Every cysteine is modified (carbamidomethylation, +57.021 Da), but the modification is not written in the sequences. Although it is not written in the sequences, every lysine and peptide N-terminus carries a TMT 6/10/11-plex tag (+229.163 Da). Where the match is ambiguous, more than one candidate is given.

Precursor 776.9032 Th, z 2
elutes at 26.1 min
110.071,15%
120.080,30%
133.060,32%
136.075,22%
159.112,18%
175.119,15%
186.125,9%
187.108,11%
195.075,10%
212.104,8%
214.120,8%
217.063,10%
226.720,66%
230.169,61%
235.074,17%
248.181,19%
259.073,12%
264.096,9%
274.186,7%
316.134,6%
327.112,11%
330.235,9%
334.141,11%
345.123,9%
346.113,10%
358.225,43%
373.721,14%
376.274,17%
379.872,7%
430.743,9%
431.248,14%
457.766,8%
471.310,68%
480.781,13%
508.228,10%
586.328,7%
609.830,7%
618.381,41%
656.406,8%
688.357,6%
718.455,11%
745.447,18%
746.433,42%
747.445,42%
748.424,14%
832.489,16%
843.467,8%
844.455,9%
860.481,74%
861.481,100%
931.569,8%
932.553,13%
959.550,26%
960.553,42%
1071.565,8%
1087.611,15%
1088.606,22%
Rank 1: QIFQNVQM[Oxidation]SVN
Confidence: 50%
Close rivals: QLFQNVQM[Oxidation]SVN - 50%
Neutral mass: 1551.792 Da
Assigned peaks for the first candidate: 133.06: y1 +N, 358.23: b1 +Q, 471.31: b2 +I, 618.38: b3 +F, 746.43: b4 +Q, 860.48: b5 +N, 959.55: b6 +V, 1087.61: b7 +Q, 214.12: y2-H2O, 843.47: b5-NH3, 330.24: a1, 832.49: a5, 316.13: internal-M[Oxidation]SV-H2O, 334.14: internal-M[Oxidation]SV, 120.08: Imm-F, 230.17: whole tag

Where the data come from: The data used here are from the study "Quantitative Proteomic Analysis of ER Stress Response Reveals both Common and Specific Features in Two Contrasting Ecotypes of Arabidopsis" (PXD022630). organism=Arabidopsis thaliana. Experimental condition: material: whole seedlings. Proteins were proteolysed with trypsin. Spectra from Q Exactive, fragmentation method HCD.